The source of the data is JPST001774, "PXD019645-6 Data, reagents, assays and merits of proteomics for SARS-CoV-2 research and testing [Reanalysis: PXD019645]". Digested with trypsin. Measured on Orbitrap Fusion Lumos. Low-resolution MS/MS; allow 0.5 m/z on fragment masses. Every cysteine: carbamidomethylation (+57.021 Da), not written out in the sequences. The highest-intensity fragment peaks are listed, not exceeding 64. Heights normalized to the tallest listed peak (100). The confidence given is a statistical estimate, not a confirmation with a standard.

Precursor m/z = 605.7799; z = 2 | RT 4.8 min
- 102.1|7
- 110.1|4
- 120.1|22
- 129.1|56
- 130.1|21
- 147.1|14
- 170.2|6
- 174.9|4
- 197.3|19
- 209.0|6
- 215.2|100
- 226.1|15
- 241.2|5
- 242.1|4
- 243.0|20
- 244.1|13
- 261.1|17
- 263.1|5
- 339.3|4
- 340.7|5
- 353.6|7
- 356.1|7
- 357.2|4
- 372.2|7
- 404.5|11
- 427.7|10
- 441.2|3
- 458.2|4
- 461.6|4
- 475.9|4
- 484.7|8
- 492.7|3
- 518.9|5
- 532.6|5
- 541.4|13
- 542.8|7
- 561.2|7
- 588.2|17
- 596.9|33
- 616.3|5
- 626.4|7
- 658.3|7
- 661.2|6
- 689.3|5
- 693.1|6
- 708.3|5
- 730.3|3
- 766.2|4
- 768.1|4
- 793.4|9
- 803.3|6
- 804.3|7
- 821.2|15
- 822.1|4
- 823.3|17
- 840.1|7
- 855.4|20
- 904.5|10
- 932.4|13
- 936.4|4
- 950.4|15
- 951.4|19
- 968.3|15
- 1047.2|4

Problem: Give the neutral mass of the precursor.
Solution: M = (m/z − 1.00728) × 2 = 1209.545 Da.

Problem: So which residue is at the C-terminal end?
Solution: Lysine, written K.

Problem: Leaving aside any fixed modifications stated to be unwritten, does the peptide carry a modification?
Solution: No, none.

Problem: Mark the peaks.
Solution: y1 147.1, y2 261.1, y5 2+ 353.6, y7 968.3, y7 2+ 484.7, y8 2+ 541.4, b2 243.0, b5 661.2, y1-H2O 129.1, y5-NH3 689.3, y7-NH3 951.4, b7-H2O 932.4, b8-NH3 1047.2, a1 102.1, a2 215.2, y6 or b6 821.2, b7 or y7-H2O 950.4, precursor-H2O 2+ 596.9, immonium F 120.1

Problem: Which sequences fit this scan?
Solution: ELFDRCENK 0.99

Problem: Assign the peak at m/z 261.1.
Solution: Peak at m/z 261.1, assigned y2: the last 2 residues (NK), charge 1+.